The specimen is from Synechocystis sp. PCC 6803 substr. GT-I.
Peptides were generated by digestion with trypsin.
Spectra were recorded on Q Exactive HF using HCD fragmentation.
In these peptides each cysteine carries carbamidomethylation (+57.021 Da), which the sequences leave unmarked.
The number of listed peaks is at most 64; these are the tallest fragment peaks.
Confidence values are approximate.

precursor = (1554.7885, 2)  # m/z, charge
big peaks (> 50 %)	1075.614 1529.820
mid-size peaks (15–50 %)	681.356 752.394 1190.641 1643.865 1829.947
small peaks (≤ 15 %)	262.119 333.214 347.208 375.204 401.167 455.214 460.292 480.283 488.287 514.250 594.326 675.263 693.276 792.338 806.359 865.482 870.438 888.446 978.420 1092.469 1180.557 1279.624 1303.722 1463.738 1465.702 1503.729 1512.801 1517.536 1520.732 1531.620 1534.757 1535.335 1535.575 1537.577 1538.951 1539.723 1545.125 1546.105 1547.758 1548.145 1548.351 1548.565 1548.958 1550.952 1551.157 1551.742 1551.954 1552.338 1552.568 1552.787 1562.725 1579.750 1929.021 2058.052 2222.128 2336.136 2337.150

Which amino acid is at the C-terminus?
K, that is, lysine.

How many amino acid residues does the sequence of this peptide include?
It has 28 residues.

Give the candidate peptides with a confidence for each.
FGGILN[Deamidated]GLDYEVWNPEIDPLLASNFSVK
Confidence: 95%
Could also be: none

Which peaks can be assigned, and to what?
y14 (1529.820) | y10 (1075.614) | y15 (1643.865) | y11 (1190.641) | y16 (1829.947) | y6 (681.356) | y7 (752.394) | y17 (1929.021) | y8 (865.482) | b12 (1279.624) | b14 (1579.750) | b4 (375.204) | y18 (2058.052) | a14 (1551.742) | a4 (347.208) | b11 (1180.557) | y12 (1303.722) | b14-NH3 (1562.725) | a5 (460.292) | y14-NH3 (1512.801) | y20 13C (2337.150) | y5 (594.326) | y3 (333.214) | y4 (480.283) | b9 (888.446) | b5 (488.287) | internal PEID (455.214) | y20 (2336.136) | b9-H2O (870.438) | b13 (1465.702) | b3 (262.119) | internal N[Deamidated]GLD (401.167)

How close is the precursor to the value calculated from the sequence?
Taking 1554.7819 as the calculated m/z, the error equals +4.3 ppm.

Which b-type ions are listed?
b3, b4, b5, b9, b11, b12, b13 and b14.

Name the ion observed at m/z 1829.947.
The m/z 1829.947 peak is y16, meaning the last 16 residues (WNPEIDPLLASNFSVK), charge 1+.